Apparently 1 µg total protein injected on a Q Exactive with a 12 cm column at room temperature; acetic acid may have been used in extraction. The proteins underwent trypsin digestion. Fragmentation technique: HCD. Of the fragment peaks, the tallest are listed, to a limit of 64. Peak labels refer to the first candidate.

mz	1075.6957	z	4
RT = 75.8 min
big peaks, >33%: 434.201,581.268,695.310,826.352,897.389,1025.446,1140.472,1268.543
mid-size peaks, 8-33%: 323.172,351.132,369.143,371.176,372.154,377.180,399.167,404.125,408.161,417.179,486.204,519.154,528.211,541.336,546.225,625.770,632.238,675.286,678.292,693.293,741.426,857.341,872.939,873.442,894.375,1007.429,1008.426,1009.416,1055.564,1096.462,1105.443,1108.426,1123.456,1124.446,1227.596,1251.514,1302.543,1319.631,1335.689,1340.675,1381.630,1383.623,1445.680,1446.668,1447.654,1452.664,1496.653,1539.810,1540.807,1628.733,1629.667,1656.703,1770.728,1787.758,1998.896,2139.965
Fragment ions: [(377.180, "y3"), (434.201, "y4"), (581.268, "y5"), (695.310, "y6"), (826.352, "y7"), (897.389, "y8"), (1025.446, "y9"), (1140.472, "y10"), (1268.543, "y11"), (1381.630, "y12"), (1496.653, "y13"), (1656.703, "y14"), (417.179, "b4"), (546.225, "b5"), (693.293, "b6"), (1302.543, "b11"), (1787.758, "b15"), (894.375, "b15^2"), (678.292, "y6-NH3"), (1007.429, "y9-H2O"), (1008.426, "y9-NH3"), (1123.456, "y10-NH3"), (1251.514, "y11-NH3"), (625.770, "y11-H2O^2"), (399.167, "b4-H2O"), (528.211, "b5-H2O"), (675.286, "b6-H2O"), (1770.728, "b15-NH3"), (1629.667, "b28-NH3^2"), (371.176, "int C[Carbamidomethyl]PI"), (372.154, "int QDQ"), (404.125, "int C[Carbamidomethyl]DQ"), (408.161, "int MEF"), (486.204, "int PLDC[Carbamidomethyl]")]
First choice: EGVMEFMLNNHPLDC[Carbamidomethyl]PIC[Carbamidomethyl]DQGGEC[Carbamidomethyl]DLQDQAMNFGSDR
Match confidence: highly likely, 90%
Other contenders: none close
Theoretical neutral mass: 4298.7530 Da; Precursor mass error: +0.2 ppm; Intensity explained: 72%; Measured neutral mass: 4298.754 Da; Stretches of unproven order: E1-M4, M7-H11, P12-C15, P16-E23, S35-R37